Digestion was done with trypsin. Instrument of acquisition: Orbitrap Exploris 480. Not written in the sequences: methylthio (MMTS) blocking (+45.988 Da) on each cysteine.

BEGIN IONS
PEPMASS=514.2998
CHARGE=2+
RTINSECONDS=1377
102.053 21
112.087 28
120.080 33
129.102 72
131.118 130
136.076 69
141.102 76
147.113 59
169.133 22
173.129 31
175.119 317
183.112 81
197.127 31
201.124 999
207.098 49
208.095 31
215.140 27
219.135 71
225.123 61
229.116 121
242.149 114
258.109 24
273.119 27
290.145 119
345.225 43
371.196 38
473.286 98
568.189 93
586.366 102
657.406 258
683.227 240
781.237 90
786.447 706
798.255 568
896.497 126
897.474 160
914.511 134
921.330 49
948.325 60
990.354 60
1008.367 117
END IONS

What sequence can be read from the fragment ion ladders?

Neutral mass 1026.585 Da (precursor m/z 514.2998, 2+).

y-ion series, C-terminus onward, starting at 19.018 (water plus a proton):
y1 175.119: +156.101 = R
y3 345.225: +170.106 = a gap that could be A + V, or G + L/I
y4 473.286: +128.061 = Q
y5 586.366: +113.080 = L/I
y6 657.406: +71.040 = A
y7 786.447: +129.041 = E
y8 914.511: +128.064 = Q
From the final y ion to the whole peptide (MH+): 113.08 = L/I

Series: b; read from: N-terminus; start: a proton (1.007):
b2 242.149: +241.142 = a gap that could be L/I + Q
b3 371.196: +129.047 = E

Partial sequence: LQEALQ[170.106 Da]R. L is written for L/I.

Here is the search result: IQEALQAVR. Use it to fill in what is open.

Gap 170.106 -> AV (170.106)
Total: 1026.582 Da calculated, 1026.585 Da from the precursor.

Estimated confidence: confident
Assigned peaks: y1 (175.119), y3 (345.225), y4 (473.286), y5 (586.366), y6 (657.406), y7 (786.447), y8 (914.511), b2 (242.149), b3 (371.196), y8-H2O (896.497), y8-NH3 (897.474), b2-NH3 (225.123), Imm-R-NH3 (112.087)